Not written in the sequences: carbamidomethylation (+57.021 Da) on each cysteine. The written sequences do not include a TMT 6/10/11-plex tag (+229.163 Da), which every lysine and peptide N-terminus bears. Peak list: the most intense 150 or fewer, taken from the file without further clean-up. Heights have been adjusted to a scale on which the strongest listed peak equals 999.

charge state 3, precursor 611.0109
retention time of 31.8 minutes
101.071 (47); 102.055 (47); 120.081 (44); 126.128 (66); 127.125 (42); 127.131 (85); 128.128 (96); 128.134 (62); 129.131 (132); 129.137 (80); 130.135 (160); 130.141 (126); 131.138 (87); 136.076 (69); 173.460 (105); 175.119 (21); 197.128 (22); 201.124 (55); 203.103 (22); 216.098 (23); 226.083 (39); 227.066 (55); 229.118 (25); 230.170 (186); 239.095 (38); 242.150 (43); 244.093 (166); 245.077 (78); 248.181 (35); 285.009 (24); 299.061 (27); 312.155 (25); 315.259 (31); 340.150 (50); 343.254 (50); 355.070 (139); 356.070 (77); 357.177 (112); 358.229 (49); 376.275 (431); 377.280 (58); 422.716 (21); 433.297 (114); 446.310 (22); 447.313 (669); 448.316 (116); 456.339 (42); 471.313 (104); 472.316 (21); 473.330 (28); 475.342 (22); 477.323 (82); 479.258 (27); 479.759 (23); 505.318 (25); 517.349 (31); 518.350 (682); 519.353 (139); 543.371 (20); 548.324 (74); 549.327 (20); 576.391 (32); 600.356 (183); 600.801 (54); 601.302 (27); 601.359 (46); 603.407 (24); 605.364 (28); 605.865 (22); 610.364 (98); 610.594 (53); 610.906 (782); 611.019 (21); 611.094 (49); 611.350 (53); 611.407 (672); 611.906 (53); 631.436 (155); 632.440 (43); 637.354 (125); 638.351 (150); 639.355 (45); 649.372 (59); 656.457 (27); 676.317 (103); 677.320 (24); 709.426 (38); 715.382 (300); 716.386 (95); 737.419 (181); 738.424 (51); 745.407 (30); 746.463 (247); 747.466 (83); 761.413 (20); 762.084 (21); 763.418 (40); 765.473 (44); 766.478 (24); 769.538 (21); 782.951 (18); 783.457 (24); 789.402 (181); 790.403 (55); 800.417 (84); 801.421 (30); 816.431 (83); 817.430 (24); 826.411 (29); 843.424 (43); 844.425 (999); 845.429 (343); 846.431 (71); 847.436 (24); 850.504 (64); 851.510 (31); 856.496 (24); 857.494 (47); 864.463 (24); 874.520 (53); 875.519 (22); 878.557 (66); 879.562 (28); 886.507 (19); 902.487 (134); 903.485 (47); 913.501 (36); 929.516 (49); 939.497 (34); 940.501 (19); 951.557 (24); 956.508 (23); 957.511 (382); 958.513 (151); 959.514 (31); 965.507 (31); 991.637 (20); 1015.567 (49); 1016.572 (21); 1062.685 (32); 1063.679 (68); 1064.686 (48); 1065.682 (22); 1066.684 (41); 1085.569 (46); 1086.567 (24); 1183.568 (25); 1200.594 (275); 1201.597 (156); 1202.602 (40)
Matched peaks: 101.07 [Imm-Q] | 102.06 [Imm-E] | 126.13 [tag reporter] | 127.13 [tag reporter] | 127.13 [tag reporter] | 128.13 [tag reporter] | 128.13 [tag reporter] | 129.13 [tag reporter] | 129.14 [tag reporter] | 130.14 [tag reporter] | 130.14 [tag reporter] | 131.14 [tag reporter] | 201.12 [int. DL-CO] | 216.10 [int. QD-CO] | 227.07 [int. ED-H2O] | 229.12 [int. DL] | 230.17 [whole tag] | 242.15 [int. LQ] | 244.09 [int. QD] | 245.08 [int. ED] | 357.18 [int. LQD] | 358.23 [b1] | 376.28 [y1] | 377.28 [y1 iso1] | 447.31 [y2] | 448.32 [y2 iso1] | 471.31 [b2] | 472.32 [b2 iso1] | 518.35 [y3] | 519.35 [y3 iso1] | 600.36 [b3] | 601.36 [b3 iso1] | 631.44 [y4] | 632.44 [y4 iso1] | 715.38 [b4] | 716.39 [b4 iso1] | 746.46 [y5] | 747.47 [y5 iso1] | 816.43 [a5] | 817.43 [a5 iso1] | 826.41 [b5-H2O] | 844.43 [b5] | 845.43 [b5 iso1] | 846.43 [b5 iso2] | 847.44 [b5 iso3] | 857.49 [y6-NH3] | 874.52 [y6] | 875.52 [y6 iso1] | 929.52 [a6] | 939.50 [b6-H2O] | 940.50 [b6-H2O iso1] | 957.51 [b6] | 958.51 [b6 iso1] | 959.51 [b6 iso2] | 1085.57 [b7] | 1086.57 [b7 iso1] | 1183.57 [b8-NH3] | 1200.59 [b8] | 1201.60 [b8 iso1] | 1202.60 [b8 iso2]
Candidate sequences:
#1 QLEDELQDLAAK (confidence 99%)
PTMs: only the fixed ones; Calculated monoisotopic mass: 1830.0140 Da; Bonds covered: 11 of 11; Protein: Serine/threonine-protein kinase MRCK beta (CDC42BPB, Q9Y5S2); Protein's organism: Homo sapiens; Precursor neutral mass: 1830.011 Da

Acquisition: The sample was taken from Homo sapiens. Sample details: material: sperm from semen; clinical group: normal. Enzyme: trypsin. Setup: Orbitrap Fusion, HCD.